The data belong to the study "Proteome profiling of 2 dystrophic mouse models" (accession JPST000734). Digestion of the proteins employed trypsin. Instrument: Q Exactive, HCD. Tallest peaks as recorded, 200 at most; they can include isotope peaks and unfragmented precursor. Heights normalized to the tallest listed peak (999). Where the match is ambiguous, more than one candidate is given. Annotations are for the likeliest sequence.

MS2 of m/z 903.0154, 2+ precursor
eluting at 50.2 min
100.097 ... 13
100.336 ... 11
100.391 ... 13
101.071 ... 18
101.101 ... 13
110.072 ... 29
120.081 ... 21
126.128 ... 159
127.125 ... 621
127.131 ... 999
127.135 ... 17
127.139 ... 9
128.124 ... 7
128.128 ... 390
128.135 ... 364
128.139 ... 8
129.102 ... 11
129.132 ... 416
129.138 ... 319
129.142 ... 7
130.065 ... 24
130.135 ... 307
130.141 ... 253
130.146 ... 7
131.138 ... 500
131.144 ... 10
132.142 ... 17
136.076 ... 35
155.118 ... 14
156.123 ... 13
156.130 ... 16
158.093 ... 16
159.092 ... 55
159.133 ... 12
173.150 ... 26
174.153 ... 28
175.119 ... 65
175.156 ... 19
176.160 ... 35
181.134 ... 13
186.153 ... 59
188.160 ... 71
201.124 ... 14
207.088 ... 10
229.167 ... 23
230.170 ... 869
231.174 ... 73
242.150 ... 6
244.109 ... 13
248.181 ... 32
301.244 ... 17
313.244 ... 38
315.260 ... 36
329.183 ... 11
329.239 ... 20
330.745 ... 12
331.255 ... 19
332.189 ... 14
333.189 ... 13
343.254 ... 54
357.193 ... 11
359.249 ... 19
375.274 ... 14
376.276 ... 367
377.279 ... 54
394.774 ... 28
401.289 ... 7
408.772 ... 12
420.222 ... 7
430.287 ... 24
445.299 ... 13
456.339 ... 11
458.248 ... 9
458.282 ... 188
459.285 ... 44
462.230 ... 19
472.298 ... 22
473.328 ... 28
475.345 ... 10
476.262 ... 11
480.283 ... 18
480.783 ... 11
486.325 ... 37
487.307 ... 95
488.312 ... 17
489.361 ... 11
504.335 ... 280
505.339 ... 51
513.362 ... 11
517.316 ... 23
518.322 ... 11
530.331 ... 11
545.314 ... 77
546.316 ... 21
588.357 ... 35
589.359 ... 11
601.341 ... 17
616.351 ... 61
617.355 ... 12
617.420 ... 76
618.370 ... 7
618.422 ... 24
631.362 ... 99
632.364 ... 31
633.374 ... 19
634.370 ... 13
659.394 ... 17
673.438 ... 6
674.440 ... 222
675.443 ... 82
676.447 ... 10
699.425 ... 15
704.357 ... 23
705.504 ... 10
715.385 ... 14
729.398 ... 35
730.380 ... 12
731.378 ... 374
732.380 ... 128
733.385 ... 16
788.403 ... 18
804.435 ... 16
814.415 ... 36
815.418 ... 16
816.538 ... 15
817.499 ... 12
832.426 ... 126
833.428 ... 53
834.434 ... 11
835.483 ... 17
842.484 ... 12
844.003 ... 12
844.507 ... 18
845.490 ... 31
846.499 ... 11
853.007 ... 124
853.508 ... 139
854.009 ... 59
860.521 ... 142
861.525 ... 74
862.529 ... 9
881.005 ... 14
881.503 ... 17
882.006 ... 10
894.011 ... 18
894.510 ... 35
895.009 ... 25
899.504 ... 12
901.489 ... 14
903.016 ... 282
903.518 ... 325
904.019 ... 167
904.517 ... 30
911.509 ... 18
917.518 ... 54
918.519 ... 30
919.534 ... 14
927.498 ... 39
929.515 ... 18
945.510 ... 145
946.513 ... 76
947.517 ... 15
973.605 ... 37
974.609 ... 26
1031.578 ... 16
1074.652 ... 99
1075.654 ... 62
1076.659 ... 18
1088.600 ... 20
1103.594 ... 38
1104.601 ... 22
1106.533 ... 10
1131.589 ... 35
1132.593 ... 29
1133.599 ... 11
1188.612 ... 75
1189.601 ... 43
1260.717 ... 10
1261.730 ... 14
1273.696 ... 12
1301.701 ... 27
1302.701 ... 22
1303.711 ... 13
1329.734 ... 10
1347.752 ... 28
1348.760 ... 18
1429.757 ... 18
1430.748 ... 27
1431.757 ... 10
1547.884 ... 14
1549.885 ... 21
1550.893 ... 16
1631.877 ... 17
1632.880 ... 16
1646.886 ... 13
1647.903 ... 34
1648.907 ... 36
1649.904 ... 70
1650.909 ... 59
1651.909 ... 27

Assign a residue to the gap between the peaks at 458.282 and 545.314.
Observed 87.032, residue mass 87.032, matched to serine (S).

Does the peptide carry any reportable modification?
Affirmative: a TMT 6/10/11-plex tag on the N-terminus, succinylation on K1 and a TMT 6/10/11-plex tag on K11.

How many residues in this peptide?
Residues: 11.

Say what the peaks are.
376.276 y(1) +K[TMT6plex], 504.335 y(2) +Q, 617.420 y(3) +I, 674.440 y(4) +G, 860.521 y(5) +W, 973.605 y(6) +L, 487.307 y(6)++, 1074.652 y(7) +T, 1260.717 y(9) +AD, 1347.752 y(10) +S, 458.282 b(1) +[TMT6plex]-K[Succinyl], 545.314 b(2) +S, 616.351 b(3) +A, 731.378 b(4) +D, 832.426 b(5) +T, 945.510 b(6) +L, 1131.589 b(7) +W, 1188.612 b(8) +G, 1301.701 b(9) +I, 1429.757 b(10) +Q, 715.385 b(10)++, 359.249 y(1)-NH3, 486.325 y(2)-H2O, 1329.734 y(10)-H2O, 814.415 b(5)-H2O, 927.498 b(6)-H2O, 430.287 a(1), 517.316 a(2), 588.357 a(3), 804.435 a(5), 917.518 a(6), 1103.594 a(7), 1273.696 a(9), 894.011 precursor-H2O++, 894.510 precursor-NH3++, 903.016 precursor++, 242.150 internal IQ, 244.109 internal WG, 357.193 internal LWG, 101.071 imm. Q, 159.092 imm. W, 230.170 cleaved tag, 126.128 tag reporter, 127.125 tag reporter, 127.131 tag reporter, 127.135 tag reporter, 127.139 tag reporter, 128.124 tag reporter, 128.128 tag reporter, 128.135 tag reporter, 128.139 tag reporter, 129.132 tag reporter, 129.138 tag reporter, 129.142 tag reporter, 130.135 tag reporter, 130.141 tag reporter, 130.146 tag reporter, 131.138 tag reporter, 131.144 tag reporter, 132.142 tag reporter isotope, 231.174 cleaved tag isotope, 377.279 y(1) isotope, 459.285 b(1) isotope, 505.339 y(2) isotope, 518.322 a(2) isotope, 546.316 b(2) isotope, 589.359 a(3) isotope, 617.355 b(3) isotope, 618.422 y(3) isotope, 675.443 y(4) isotope, 676.447 y(4) 2nd isotope, 732.380 b(4) isotope, 733.385 b(4) 2nd isotope, 815.418 b(5)-H2O isotope, 833.428 b(5) isotope, 834.434 b(5) 2nd isotope, 861.525 y(5) isotope, 862.529 y(5) 2nd isotope, 895.009 precursor-NH3++ isotope, 903.518 precursor++ isotope, 904.019 precursor++ 2nd isotope, 904.517 precursor++ 3rd isotope, 918.519 a(6) isotope, 946.513 b(6) isotope, 947.517 b(6) 2nd isotope, 974.609 y(6) isotope, 1075.654 y(7) isotope, 1076.659 y(7) 2nd isotope, 1104.601 a(7) isotope, 1132.593 b(7) isotope, 1133.599 b(7) 2nd isotope, 1261.730 y(9) isotope, 1302.701 b(9) isotope, 1303.711 b(9) 2nd isotope, 1348.760 y(10) isotope, 1430.748 b(10) isotope, 1431.757 b(10) 2nd isotope

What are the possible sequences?
1) [TMT6plex]-K[Succinyl]SADTLWGIQK[TMT6plex] 0.90

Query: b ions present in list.
b1, b2, b3, b4, b5, b6, b7, b8, b9 and b10.